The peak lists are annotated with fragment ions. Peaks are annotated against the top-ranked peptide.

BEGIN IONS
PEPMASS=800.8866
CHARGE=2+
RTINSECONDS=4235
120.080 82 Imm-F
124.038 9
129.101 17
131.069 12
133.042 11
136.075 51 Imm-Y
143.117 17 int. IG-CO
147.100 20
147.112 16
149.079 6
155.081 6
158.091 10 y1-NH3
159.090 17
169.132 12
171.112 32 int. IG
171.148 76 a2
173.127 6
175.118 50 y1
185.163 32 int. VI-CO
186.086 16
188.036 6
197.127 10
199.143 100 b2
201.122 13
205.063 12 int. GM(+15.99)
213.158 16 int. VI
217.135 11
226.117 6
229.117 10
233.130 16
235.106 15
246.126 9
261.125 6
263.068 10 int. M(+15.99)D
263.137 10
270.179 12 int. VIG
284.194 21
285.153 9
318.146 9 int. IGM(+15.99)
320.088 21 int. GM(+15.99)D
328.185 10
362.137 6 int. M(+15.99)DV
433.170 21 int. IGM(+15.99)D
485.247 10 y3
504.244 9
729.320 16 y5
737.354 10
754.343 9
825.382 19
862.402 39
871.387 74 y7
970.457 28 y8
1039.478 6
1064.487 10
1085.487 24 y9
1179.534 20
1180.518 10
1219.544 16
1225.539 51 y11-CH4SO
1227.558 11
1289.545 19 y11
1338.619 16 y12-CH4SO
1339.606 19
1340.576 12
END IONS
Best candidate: VVIGM(+15.99)DVAAS(+27.99)EFYR - highly likely
Calculated mass: 1599.7603 Da | Error: -1.0 ppm | Share of listed intensity explained: 62% | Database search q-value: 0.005 | Order taken from the database: G4-M5, S10-E11, F12-Y13

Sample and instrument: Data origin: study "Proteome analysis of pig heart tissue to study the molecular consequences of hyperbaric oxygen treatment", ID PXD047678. The sample under study is from Sus scrofa domesticus. Conditions of this sample: material: heart tissue (left ventricle); treatment: control (normobaric ventilation); extract: Triton X-100 insoluble pellet (myofilaments). Protein digestion was performed with trypsin. Fragmentation: HCD; instrument: Q Exactive.